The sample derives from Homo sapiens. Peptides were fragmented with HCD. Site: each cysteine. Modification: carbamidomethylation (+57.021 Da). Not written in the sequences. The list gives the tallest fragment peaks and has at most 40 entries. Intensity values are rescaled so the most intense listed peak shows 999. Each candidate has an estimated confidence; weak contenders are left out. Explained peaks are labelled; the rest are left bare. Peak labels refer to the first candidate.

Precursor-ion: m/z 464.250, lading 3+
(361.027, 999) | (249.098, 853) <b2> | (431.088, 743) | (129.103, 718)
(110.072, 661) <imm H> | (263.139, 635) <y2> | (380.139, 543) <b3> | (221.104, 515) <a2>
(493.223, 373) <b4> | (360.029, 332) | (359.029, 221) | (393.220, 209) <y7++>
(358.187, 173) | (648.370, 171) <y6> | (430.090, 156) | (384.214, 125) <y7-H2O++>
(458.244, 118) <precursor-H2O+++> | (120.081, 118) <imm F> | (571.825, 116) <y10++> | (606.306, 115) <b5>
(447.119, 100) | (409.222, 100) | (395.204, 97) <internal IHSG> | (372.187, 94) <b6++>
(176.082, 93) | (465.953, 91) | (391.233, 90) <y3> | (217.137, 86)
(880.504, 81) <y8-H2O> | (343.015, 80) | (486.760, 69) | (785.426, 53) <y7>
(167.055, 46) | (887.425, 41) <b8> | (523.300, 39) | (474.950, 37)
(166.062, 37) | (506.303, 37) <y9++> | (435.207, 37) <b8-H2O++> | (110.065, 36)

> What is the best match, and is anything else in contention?
1. (-17.03)-QHMLIHSGIKPF - 99%